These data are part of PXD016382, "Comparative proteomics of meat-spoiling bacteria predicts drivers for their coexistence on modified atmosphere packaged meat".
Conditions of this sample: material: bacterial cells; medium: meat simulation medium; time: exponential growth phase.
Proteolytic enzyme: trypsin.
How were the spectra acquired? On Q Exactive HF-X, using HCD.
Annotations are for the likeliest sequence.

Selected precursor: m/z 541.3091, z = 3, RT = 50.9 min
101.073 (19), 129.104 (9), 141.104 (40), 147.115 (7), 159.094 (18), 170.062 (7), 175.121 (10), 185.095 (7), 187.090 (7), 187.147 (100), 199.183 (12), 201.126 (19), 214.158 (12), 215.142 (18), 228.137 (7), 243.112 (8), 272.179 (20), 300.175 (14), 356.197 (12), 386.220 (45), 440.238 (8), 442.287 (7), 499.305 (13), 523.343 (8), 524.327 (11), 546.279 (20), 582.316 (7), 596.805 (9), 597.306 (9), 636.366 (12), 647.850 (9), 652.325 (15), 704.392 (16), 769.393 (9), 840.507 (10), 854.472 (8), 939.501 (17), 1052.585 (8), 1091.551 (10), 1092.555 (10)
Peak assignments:
147.115,y1 +K
769.393,y6
939.501,y8 +GI
1052.585,y9 +L
647.850,y11²⁺ +NQ
704.392,y12²⁺ +L
215.142,b2 +TI
129.104,y1-H2O
582.316,y10-NH3²⁺
187.147,a2
356.197,internal LNQ
101.073,imm. Q
Candidates: {"TILNQLGIHDLEQK": 0.90}
Elemental formula: C71H120N20O23 | Explained intensity: 38% | Precursor neutral mass: 1620.905 Da | Residues whose order the peaks leave open: T1-I2, N4-Q5, G7-I8, H9-Q13